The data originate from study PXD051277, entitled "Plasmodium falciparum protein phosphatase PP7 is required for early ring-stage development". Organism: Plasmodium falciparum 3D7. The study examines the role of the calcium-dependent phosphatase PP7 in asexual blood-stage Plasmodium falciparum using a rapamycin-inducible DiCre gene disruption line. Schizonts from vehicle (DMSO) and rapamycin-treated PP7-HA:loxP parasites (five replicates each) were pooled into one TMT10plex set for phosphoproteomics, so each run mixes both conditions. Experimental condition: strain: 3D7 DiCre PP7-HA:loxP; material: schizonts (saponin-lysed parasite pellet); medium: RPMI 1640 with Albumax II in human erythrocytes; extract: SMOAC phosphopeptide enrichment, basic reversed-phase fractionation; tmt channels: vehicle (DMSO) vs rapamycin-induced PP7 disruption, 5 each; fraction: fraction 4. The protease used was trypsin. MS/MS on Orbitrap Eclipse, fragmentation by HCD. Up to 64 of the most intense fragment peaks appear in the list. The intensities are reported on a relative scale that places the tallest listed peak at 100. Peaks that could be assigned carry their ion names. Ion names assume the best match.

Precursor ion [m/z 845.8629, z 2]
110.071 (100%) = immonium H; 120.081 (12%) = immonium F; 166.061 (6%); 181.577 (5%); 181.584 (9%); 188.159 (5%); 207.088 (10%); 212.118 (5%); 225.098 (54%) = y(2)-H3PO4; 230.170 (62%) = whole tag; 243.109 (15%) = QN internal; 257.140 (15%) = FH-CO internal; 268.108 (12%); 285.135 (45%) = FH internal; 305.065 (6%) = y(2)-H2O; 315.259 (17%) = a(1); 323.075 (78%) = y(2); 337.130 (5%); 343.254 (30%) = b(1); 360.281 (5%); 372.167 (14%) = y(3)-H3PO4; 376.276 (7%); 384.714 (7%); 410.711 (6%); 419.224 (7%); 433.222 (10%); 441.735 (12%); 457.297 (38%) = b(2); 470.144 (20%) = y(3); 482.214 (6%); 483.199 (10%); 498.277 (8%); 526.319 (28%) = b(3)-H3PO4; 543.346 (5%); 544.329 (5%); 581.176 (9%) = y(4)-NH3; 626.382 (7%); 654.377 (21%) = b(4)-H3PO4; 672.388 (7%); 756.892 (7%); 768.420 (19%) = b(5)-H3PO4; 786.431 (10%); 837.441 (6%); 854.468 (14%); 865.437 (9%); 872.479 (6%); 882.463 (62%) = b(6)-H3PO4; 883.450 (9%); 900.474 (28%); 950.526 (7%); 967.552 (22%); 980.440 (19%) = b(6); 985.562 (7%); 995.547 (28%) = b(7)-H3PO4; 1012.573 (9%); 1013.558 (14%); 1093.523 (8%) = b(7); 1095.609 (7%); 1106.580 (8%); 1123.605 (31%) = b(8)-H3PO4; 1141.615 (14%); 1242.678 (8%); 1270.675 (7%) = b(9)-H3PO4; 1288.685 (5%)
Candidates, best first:
1. (tmt)-LNS(ph)QNNIQFHS(ph) [very strong]
Molecular formula: C63[13C]4H106N19[15N]O27P2
Calculated monoisotopic mass: 1689.7116 Da
Matched intensity: 68%
Bonds covered: 6 of 10
Source protein: Cyclin-dependent kinase 2 homolog (PF3D7_0417800, Q8I1Q9)
Protein positions: 689-699